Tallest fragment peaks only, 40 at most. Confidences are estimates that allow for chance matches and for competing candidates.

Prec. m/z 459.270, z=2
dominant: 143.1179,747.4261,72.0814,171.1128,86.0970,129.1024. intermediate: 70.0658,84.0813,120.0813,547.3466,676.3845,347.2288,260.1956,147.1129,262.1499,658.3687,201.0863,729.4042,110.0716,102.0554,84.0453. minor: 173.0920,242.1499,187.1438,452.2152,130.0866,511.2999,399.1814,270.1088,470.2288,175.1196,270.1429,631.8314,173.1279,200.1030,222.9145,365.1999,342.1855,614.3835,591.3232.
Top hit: AVAESLSLK (99%)
Mods: none
Calculated monoisotopic mass: 916.5229 Da
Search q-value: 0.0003
Source protein: OPT oligopeptide transporter (SMACR_03063, A0A8S8ZU29)
Protein's organism: Sordaria macrospora
Measured neutral mass: 916.525 Da
Stretches of unproven order: A1-V2, S5-L6
Fragment annotation: immonium V (72.08) | immonium E-H2O (84.05) | immonium K-NH3 (84.08) | immonium L/I (86.10) | immonium E (102.06) | y1-H2O (129.10) | y1-NH3 (130.09) | a2 (143.12) | y1 (147.11) | b2 (171.11) | int(AE-CO) (173.09) | int(AE) (201.09) | b3 (242.15) | y2 (260.20) | y3 (347.23) | y5 (547.35) | y6 (676.38) | y7 (747.43)

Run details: Organism(s): Sordaria macrospora. Conditions of this sample: material: mycelium; medium: biomalt maize medium (BMM), liquid; time: 3 days growth; extract: anti-TagRFP-T pulldown, in-gel tryptic digest. Protein cleavage by trypsin. Data acquired on Q Exactive HF. Charge deconvolution was applied to those fragments whose charge was readable.